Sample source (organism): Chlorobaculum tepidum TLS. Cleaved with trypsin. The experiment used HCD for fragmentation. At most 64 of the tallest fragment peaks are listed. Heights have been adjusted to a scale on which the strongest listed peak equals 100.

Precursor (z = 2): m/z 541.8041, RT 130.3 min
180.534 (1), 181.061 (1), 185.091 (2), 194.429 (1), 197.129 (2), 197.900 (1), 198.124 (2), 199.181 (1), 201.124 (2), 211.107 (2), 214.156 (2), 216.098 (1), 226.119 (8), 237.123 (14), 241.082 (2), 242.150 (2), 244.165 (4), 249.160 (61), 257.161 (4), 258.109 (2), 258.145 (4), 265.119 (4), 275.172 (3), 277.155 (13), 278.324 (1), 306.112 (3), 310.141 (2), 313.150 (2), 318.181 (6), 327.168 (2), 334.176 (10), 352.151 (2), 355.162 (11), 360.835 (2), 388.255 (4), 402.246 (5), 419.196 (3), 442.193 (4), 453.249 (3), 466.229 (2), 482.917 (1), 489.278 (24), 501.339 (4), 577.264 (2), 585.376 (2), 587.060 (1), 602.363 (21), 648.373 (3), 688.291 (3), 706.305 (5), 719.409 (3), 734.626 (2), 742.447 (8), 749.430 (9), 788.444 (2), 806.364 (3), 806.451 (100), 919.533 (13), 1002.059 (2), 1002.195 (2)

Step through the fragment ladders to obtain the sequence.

The precursor at m/z 541.8041 with charge 2+ has a neutral mass of 1081.594 Da.

y-ion series, C-terminus onward, starting at 19.018 (water plus a proton):
y? 402.246: +383.228 = residues not identified by this step
y? 489.278: +87.032 = S
y? 602.363: +113.085 = L/I
y? 749.430: +147.067 = F
y? 806.451: +57.021 = G
y? 919.533: +113.082 = L/I
Delta (MH+ - last y): 163.07 = Y

We read the b series from the N-terminus, starting from a proton (1.007):
b2 277.155: +276.148 = a mass that would fit L/I + Y
b3 334.176: +57.021 = G

So far the sequence reads YLGFLS(383.228 Da), with masses in place of the unread parts. Leu and Ile weigh the same, so both are written L.

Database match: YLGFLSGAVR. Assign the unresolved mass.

GAVR accounts for the 383.228 gap (calc. 383.228).
The peptide's calculated mass is 1081.592 Da.

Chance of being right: 99%
Peak identities:
mz,ion
402.25,y4
489.28,y5
602.36,y6
749.43,y7
806.45,y8
919.53,y9
277.16,b2
334.18,b3
257.16,y2-NH3
788.44,y8-H2O
249.16,a2
201.12,internal LS
216.10,internal SGA
258.15,internal LSG
318.18,internal LGF